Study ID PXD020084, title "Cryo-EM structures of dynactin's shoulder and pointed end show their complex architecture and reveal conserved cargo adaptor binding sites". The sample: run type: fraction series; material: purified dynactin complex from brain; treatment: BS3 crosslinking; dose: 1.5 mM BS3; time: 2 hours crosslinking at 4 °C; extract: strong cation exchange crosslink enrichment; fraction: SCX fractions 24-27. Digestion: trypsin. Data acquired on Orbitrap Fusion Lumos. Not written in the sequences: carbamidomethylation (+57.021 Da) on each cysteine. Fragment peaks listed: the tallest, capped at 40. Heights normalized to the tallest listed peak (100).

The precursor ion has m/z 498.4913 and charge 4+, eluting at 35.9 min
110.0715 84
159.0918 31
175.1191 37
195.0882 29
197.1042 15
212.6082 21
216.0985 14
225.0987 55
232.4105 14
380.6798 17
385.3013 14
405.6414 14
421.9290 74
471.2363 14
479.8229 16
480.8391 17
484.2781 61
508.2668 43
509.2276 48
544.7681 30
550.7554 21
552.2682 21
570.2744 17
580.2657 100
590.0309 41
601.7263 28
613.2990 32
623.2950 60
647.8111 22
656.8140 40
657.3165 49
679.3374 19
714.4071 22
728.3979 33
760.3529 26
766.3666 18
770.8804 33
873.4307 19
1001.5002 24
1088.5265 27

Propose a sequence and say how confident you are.
HGAWGAVSHSQLHDFWR
P(correct): 0.99
Alternatives: none in contention

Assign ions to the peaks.
580.2657 = b6, 110.0715 = immonium H, 623.2950 = y4, 225.0987 = internal SH, 657.3165 = y10 2+ isotope, 509.2276 = b5, 508.2668 = y3, 656.8140 = y10 2+, 175.1191 = y1, 613.2990 = y9 2+, 159.0918 = immonium W, 544.7681 = y8 2+, 195.0882 = b2, 1088.5265 = y8, 760.3529 = y5, 1001.5002 = y7, 647.8111 = y10-H2O 2+, 550.7554 = b11-H2O 2+, 552.2682 = a6, 679.3374 = b7, 873.4307 = y6, 766.3666 = b8, 380.6798 = y5 2+, 197.1042 = internal SH-CO, 216.0985 = internal SQ, 471.2363 = y11 3+

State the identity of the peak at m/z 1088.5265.
Peak m/z 1088.5265 -> y8: the last 8 residues (SQLHDFWR), charge 1+.

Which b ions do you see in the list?
b2, b5, b6, b7 and b8.